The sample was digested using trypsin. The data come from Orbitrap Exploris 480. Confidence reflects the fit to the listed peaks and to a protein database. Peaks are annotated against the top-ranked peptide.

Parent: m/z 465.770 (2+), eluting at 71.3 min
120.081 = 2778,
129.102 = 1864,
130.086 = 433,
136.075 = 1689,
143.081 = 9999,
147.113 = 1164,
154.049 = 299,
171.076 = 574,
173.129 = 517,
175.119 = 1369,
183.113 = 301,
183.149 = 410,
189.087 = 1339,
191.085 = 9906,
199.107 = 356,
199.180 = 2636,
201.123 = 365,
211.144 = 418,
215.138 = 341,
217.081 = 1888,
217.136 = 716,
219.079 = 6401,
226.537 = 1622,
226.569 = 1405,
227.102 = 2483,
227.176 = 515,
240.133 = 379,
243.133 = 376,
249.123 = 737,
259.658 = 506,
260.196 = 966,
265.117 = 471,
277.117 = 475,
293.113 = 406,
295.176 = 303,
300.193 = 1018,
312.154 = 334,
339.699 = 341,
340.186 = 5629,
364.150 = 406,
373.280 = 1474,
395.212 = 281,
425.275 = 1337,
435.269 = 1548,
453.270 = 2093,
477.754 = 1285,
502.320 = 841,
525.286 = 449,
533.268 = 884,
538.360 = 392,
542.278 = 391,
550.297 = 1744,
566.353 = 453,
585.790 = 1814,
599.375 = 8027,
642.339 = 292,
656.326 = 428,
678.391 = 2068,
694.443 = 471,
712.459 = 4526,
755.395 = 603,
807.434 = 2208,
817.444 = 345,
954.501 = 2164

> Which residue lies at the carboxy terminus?
Lysine (K).

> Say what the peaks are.
y1-H2O = 129.102, y1-NH3 = 130.086, y1 = 147.113, a2 = 191.085, b2 = 219.079, y2 = 260.196, y5²⁺ = 300.193, LPE internal = 340.186, y3 = 373.280, LPEL internal = 453.270, y4 = 502.320, y5 = 599.375, y6-H2O = 694.443, y6 = 712.459

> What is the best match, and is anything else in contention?
SMLPELLK (prob. 0.99)
Probably mixed in: LLSEFEKDFIR, charge 3, m/z 466.25; its peaks: y1 = 175.119, b2 = 227.176, y3 = 435.269, y4 = 550.297, y5 = 678.391, y6 = 807.434, y7 = 954.501